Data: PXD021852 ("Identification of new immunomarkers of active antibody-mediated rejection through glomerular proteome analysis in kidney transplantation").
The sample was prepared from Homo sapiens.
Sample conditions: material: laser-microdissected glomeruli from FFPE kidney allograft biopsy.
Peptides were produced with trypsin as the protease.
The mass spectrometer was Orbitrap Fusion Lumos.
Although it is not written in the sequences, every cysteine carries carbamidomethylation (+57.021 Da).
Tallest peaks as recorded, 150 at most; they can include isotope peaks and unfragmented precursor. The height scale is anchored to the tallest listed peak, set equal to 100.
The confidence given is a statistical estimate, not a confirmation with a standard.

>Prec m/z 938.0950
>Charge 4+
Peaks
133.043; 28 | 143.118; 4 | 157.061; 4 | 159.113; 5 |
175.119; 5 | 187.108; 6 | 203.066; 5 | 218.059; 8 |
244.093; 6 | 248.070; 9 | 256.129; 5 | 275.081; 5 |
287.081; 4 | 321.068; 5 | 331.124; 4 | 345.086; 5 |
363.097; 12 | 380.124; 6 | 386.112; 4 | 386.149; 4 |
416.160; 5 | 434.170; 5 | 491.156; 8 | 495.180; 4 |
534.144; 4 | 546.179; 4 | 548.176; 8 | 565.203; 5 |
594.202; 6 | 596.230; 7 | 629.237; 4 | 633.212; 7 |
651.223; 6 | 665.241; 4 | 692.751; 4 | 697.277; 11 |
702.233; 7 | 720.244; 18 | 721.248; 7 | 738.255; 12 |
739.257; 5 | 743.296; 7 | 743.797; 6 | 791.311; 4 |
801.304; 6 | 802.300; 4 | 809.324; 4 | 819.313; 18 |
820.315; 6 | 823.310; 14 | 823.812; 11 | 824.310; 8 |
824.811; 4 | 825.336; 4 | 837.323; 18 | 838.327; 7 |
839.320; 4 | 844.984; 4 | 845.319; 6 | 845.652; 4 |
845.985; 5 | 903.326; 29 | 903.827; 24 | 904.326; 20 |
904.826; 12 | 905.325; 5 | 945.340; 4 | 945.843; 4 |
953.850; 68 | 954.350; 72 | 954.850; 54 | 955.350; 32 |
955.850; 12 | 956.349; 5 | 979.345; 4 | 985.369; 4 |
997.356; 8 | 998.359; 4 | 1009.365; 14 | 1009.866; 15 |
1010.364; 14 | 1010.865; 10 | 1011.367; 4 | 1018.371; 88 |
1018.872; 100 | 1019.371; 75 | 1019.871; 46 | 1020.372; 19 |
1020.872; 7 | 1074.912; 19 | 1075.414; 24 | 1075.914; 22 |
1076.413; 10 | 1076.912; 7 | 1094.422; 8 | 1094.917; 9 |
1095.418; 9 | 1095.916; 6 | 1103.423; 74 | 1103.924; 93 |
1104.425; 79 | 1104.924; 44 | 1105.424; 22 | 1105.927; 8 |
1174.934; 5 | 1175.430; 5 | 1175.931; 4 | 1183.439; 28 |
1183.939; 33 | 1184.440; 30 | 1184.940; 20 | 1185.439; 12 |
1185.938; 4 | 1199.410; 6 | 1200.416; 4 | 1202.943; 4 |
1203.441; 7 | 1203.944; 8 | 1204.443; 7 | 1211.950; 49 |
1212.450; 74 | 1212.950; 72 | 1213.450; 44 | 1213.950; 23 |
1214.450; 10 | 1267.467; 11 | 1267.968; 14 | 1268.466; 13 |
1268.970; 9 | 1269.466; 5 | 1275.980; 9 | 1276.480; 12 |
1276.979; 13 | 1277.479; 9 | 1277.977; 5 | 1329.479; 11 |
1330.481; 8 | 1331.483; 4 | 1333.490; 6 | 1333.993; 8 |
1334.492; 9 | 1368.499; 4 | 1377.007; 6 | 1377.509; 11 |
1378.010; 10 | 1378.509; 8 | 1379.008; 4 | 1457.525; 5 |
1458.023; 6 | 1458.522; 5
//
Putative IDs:
1. VSSCCGSVCSDQGCGLETCCRPSCCQTTCCR | 99%
PTMs: only the fixed ones
Elemental formula: C135H225N49O56S10
Calculated mass: 3748.3472 Da
Bonds covered: 25 of 30
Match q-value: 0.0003
From protein: Keratin-associated protein 4-6 (KRTAP4-6, Q9BYQ5)
Species: Homo sapiens
Neutral mass: 3748.351 Da
Matched peaks:
175.119 y1
495.180 y3
596.230 y4
697.277 y5
825.336 y6
985.369 y7
1329.479 y10
665.241 y10^2
743.296 y11^2
823.310 y12^2
903.326 y13^2
953.850 y14^2
1018.371 y15^2
1074.912 y16^2
1103.423 y17^2
1183.439 y18^2
1211.950 y19^2
1275.980 y20^2
1333.490 y21^2
1377.007 y22^2
187.108 b2
434.170 b4
594.202 b5
651.223 b6
738.255 b7
837.323 b8
997.356 b9
1199.410 b11
945.340 y14-NH3^2
1009.365 y15-H2O^2
1094.422 y17-H2O^2
1174.934 y18-NH3^2
1202.943 y19-H2O^2
1267.467 y20-NH3^2
1368.499 y22-NH3^2
256.129 b3-H2O
416.160 b4-H2O
633.212 b6-H2O
720.244 b7-H2O
819.313 b8-H2O
979.345 b9-H2O
159.113 a2
809.324 a8
203.066 SD internal
218.059 CG internal
244.093 DQ internal
248.070 SC internal
275.081 GCG internal
321.068 CC internal
331.124 SDQ internal
345.086 CSD-H2O internal
363.097 CSD internal
491.156 CSDQ internal
133.043 immonium C(cam)
721.248 b7-H2O 13C
739.257 b7 13C
743.797 y11^2 13C
820.315 b8-H2O 13C
823.812 y12^2 13C
824.310 y12^2 13C2
824.811 y12^2 13C3
838.327 b8 13C
903.827 y13^2 13C
904.326 y13^2 13C2
904.826 y13^2 13C3
945.843 y14-NH3^2 13C
954.350 y14^2 13C
954.850 y14^2 13C2
955.350 y14^2 13C3
998.359 b9 13C
1009.866 y15-H2O^2 13C
1010.364 y15-H2O^2 13C2
1010.865 y15-H2O^2 13C3
1018.872 y15^2 13C
1019.371 y15^2 13C2
1019.871 y15^2 13C3
1075.414 y16^2 13C
1075.914 y16^2 13C2
1076.413 y16^2 13C3
1094.917 y17-H2O^2 13C
1095.418 y17-H2O^2 13C2
1095.916 y17-H2O^2 13C3
1103.924 y17^2 13C
1104.425 y17^2 13C2
1104.924 y17^2 13C3
1175.430 y18-NH3^2 13C
1175.931 y18-NH3^2 13C2
1183.939 y18^2 13C
1184.440 y18^2 13C2
1184.940 y18^2 13C3
1200.416 b11 13C
1203.441 y19-H2O^2 13C
1203.944 y19-H2O^2 13C2
1204.443 y19-H2O^2 13C3
1212.450 y19^2 13C
1212.950 y19^2 13C2
1213.450 y19^2 13C3
1267.968 y20-NH3^2 13C
1268.466 y20-NH3^2 13C2
1268.970 y20-NH3^2 13C3
1276.480 y20^2 13C
1276.979 y20^2 13C2
1277.479 y20^2 13C3
1330.481 y10 13C
1331.483 y10 13C2
1333.993 y21^2 13C
1334.492 y21^2 13C2
1377.509 y22^2 13C
1378.010 y22^2 13C2
1378.509 y22^2 13C3